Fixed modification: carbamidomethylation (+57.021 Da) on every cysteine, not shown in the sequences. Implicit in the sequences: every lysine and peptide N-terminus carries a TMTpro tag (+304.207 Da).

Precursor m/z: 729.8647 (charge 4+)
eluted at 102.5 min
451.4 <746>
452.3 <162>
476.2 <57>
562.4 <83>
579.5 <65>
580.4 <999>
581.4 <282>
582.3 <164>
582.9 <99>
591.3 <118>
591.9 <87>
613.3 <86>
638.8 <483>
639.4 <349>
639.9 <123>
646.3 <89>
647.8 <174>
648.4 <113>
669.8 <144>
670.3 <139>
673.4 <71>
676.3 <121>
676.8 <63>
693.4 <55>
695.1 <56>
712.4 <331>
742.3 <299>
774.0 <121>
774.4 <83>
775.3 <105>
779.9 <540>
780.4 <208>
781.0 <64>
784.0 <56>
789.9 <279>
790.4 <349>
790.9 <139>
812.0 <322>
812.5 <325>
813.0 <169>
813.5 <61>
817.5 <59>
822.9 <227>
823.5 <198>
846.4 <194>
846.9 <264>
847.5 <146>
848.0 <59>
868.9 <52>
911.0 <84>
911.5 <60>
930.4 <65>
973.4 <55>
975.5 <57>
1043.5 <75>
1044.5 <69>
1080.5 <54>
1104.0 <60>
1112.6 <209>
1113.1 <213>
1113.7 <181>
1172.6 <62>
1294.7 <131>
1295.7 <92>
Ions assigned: y1 +K (451.4) | y2 +E (580.4) | y3 +L (693.4) | y8^2 (613.3) | y9^2 +I (669.8) | y12^2 +GNL (812.0) | b7 (1080.5) | b9 +TI (1294.7) | b12^2 +GNL (790.4) | b13^2 +I (846.9) | b14^2 +E (911.0) | b15^2 +E (975.5) | b18^2 +CGG (1112.6) | y2-H2O (562.4) | b10^2 or y3-NH3 (676.3) | y1 iso1 (452.3) | y2 iso1 (581.4) | b9 iso1 (1295.7)
Best match: MAEDEAETIGNLIEECGGLEK
Probability correct: 90%
Calculated mass: 2915.4389 Da | Precursor mass error: -3.2 ppm | Bond coverage: 9 of 20 | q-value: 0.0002 | From protein: Importin subunit alpha-3 (KPNA4, O00629) | Protein positions: 441-461 | Precursor neutral mass: 2915.430 Da

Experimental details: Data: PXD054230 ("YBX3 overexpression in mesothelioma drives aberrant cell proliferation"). The analysed material came from Homo sapiens. Experimental condition: material: cultured cells; mixed conditions: mesothelioma patient-derived cell lines 7T, 8T, 13T and healthy primary control cells. Proteolytic enzyme: trypsin. Spectra were recorded on Orbitrap Fusion Lumos using CID fragmentation. Fragments were measured at unit resolution, so match them within 0.5 m/z.